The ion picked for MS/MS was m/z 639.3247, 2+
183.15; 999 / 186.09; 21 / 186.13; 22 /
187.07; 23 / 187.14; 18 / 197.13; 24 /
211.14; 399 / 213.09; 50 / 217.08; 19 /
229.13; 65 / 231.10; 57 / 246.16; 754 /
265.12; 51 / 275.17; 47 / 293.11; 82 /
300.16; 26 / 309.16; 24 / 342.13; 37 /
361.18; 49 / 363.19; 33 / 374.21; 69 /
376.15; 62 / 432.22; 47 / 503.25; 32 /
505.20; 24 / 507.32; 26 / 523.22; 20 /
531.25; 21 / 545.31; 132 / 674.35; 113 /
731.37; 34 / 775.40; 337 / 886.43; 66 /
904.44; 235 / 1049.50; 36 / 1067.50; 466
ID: (+26.02)-ALYETELADAR
Confidence: 85%
Calculated monoisotopic mass: 1276.6299 Da
Precursor mass error: +3.8 ppm
Backbone bonds with an ion: 8 of 10
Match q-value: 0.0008
Protein: Lamin-B1 (LMNB1, P20700)
Protein positions: 80-90
Precursor neutral mass: 1276.635 Da
Order not fixed by the main ion series: A1-L2, A10-R11
Fragment ions:
y2	246.16
y3	361.18
y4	432.22
y5	545.31
y6	674.35
y7	775.40
y8	904.44
y9	1067.50
b2	211.14
b3	374.21
b4	503.25
y2-17	229.13
y8-18	886.43
a2	183.15
internal-AD	187.07
internal-ET-18	213.09
internal-ET	231.10
internal-YE-28	265.12
internal-YE	293.11
internal-LAD	300.16

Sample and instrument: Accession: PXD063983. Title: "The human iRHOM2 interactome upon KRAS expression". The sample is from Homo sapiens. The sample: material: cells (anti-HA immunoprecipitate); genotype: HA-iRhom2 wild type; treatment: GFP control; medium: DMEM high glucose with 10% FBS; extract: anti-HA pull-down, on-bead tryptic digest. Cleavage enzyme: trypsin. Fragmentation: HCD; instrument: Q Exactive.